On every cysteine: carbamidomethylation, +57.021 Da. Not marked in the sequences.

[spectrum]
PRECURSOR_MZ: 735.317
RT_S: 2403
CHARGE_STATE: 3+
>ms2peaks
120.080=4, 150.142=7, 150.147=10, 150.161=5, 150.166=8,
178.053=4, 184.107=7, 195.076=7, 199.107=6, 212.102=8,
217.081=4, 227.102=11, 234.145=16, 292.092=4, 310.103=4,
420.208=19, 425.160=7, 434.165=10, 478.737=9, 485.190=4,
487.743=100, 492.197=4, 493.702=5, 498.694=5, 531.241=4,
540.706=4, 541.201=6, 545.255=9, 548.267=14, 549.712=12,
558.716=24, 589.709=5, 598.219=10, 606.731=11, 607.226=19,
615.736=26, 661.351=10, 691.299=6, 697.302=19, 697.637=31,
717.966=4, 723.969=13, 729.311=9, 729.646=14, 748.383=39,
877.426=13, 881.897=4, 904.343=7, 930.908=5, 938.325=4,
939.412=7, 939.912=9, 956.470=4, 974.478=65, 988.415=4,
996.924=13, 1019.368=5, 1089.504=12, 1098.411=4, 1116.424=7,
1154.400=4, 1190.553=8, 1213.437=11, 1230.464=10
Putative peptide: NPDDSNHSFTDPESLQGESK, 0.99
Modifications: none
Formula: C90H134N26O39
Matched intensity: 80%
Bond coverage: 14 of 19
Source protein: Serpin family G member 1 (SERPING1, F7CZW9)
Residues: 116-135
Specificity: one end was not made by the enzyme
Residues the ladder does not order: S5-S8, G17-E18, S19-K20
Fragment ions: y2 (234.15); y4 (420.21); y5 (548.27); y6 (661.35); y7 (748.38); y8 (877.43); y9 (974.48); y9(2+) (487.74); y10 (1089.50); y10(2+) (545.26); y11 (1190.55); y16(2+) (881.90); y17(2+) (939.41); y18(2+) (996.92); y19(3+) (697.30); b2 (212.10); b8(2+) (434.17); b11 (1230.46); b11(2+) (615.74); y5-17 (531.24); y9-18 (956.47); y9-18(2+) (478.74); y18-17(2+) (988.42); b2-17 (195.08); b3-17 (310.10); b8-18(2+) (425.16); b9-18(2+) (498.69); b10-17 (1098.41); b10-17(2+) (549.71); b11-17 (1213.44); b11-18(2+) (606.73); b11-17(2+) (607.23); a2 (184.11); precursor-18(3+) (729.31); precursor-17(3+) (729.65); internal PE-28 (199.11); internal TD (217.08); internal PE (227.10); imm. F (120.08); y19(3+) M+1 (697.64); y17(2+) M+1 (939.91)

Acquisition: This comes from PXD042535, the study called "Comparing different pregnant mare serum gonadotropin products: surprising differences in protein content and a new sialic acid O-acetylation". This one is from Equus caballus. 50 µg of each product digested by modified FASP (3K MWCO filter, DTT reduction, iodoacetamide alkylation) with trypsin or GluC for 16 h, C18 ZipTip desalting; LC-MS/MS on Q Exactive. Recorded for this sample: material: pregnant mare serum gonadotropin product; product: company C. Enzyme used for proteolysis: trypsin. The experiment used Q Exactive as its mass spectrometer.